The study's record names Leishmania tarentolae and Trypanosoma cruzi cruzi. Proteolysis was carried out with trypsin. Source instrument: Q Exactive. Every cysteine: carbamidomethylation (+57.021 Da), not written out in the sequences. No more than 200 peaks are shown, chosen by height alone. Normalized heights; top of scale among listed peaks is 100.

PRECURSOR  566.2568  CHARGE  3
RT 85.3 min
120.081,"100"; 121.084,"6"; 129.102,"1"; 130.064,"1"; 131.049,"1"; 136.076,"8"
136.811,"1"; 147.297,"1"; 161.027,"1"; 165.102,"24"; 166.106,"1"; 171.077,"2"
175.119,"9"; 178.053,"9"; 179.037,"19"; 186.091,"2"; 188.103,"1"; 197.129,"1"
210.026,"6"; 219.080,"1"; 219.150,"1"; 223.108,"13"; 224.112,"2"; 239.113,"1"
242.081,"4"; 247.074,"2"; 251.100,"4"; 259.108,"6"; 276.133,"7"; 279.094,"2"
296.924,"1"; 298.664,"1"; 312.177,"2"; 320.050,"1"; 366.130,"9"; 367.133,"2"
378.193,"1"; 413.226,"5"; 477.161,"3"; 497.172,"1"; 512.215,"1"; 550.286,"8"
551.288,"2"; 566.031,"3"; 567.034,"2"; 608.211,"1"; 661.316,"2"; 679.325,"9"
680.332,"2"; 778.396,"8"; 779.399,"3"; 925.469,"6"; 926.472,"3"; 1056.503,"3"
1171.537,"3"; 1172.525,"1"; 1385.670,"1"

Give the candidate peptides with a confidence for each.
#1 FQSYDMFVEHTHR	0.99

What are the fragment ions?
120.08 immonium F | 121.08 immonium F M+1 | 136.08 immonium Y | 175.12 y1 | 219.08 int DM-CO | 223.11 int SY-CO | 224.11 int SY-CO M+1 | 239.11 int HT | 247.07 int DM | 251.10 int SY | 259.11 b2-NH3 | 276.13 b2 | 312.18 y2 | 366.13 int SYD | 367.13 int SYD M+1 | 413.23 y3 | 497.17 int SYDM | 550.29 y4 | 551.29 y4 M+1 | 661.32 y5-H2O | 679.33 y5 | 680.33 y5 M+1 | 778.40 y6 | 779.40 y6 M+1 | 925.47 y7 | 926.47 y7 M+1 | 1056.50 y8 | 1171.54 y9

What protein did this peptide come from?
Uncharacterized protein (LtaPh_2809900, A0A640KKK0, Leishmania tarentolae), residues 41 to 53.

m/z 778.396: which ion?
Ion y6 is the peak at m/z 778.396: the last 6 residues (VEHTHR), charge 1+.

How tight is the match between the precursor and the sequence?
+1.3 ppm, based on a calculated m/z of 566.2561.